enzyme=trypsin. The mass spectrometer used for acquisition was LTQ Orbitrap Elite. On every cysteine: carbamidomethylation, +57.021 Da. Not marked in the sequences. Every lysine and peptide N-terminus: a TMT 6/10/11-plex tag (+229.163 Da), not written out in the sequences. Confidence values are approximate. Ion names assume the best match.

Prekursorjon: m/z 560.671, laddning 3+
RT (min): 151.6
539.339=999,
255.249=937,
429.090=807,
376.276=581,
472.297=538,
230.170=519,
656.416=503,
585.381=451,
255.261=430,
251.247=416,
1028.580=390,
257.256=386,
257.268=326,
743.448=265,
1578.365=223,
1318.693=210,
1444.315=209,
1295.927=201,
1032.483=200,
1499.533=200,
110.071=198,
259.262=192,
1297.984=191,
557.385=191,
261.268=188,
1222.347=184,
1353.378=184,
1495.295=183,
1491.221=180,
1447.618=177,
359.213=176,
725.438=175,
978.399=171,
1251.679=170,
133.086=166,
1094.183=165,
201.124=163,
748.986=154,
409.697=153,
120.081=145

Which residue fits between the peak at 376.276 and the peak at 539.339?
Subtraction gives 163.063, which matches the residue mass of tyrosine (Y) (163.063).

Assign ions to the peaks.
ion	m/z
intact tag	230.17
b1	359.21
y1	376.28
b2	472.30
y2	539.34
a3	557.39
b3	585.38
b4	656.42
b5-H2O	725.44
b5	743.45
b8	1028.58

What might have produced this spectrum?
#1 ELIASLGDIYK (prob. 99%)

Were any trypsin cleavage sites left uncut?
There are none.

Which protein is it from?
EH-domain containing 3 (A0A3Q2FYR2), residues 330 to 340.

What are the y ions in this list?
y1 and y2.

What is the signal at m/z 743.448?
m/z: 743.448 | Ion: b5 | Description: the first 5 residues (ELIAS), charge 1+